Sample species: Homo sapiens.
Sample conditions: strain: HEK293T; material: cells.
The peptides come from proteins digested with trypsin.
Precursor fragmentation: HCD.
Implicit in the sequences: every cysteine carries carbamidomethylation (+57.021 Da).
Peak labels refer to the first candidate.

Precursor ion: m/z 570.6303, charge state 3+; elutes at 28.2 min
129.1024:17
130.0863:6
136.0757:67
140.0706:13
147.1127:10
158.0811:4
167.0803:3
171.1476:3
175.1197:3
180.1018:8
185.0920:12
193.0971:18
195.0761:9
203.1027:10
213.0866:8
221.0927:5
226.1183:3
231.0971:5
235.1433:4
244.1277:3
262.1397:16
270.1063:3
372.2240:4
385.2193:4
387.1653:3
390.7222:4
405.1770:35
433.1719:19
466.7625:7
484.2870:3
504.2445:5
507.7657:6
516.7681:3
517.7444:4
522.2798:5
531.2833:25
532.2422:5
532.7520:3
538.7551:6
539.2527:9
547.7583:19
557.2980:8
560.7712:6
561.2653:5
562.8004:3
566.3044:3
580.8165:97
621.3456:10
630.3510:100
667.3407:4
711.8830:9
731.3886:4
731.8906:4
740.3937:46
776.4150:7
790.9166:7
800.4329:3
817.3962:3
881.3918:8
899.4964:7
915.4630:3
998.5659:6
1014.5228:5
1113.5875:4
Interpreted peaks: 147.11 (y_1 +K) | 262.14 (y_2 +D) | 776.42 (y_7) | 466.76 (y_8^2 +R) | 531.28 (y_9^2 +E) | 580.82 (y_10^2 +V) | 630.35 (y_11^2 +V) | 711.88 (y_12^2 +Y) | 740.39 (y_13^2 +G) | 790.92 (y_14^2 +T) | 231.10 (b_2 +ET) | 129.10 (y_1-18) | 130.09 (y_1-17) | 244.13 (y_2-18) | 372.22 (y_3-18) | 522.28 (y_9-18^2) | 621.35 (y_11-18^2) | 731.39 (y_13-18^2) | 213.09 (b_2-18) | 270.11 (b_3-18) | 433.17 (b_4-18) | 532.24 (b_5-18) | 203.10 (a_2) | 167.08 (internal PS-18) | 185.09 (internal PS) | 193.10 (internal GY-28) | 221.09 (internal GY) | 385.22 (internal VER) | 484.29 (internal VVER) | 136.08 (immonium Y) | 731.89 (y_13-18^2 isotope)
Match: ETGYVVERPSTTKDK
Est. probability: 99%
Modified residues: none
Elemental formula: C73H120N20O27
Monoisotopic mass: 1708.8632 Da
Error: +3.4 ppm
Explained intensity: 72%
Protein match: Bcl-2-associated transcription factor 1 (BCLAF1, Q9NYF8)
Taxon: Homo sapiens
Neutral mass: 1708.869 Da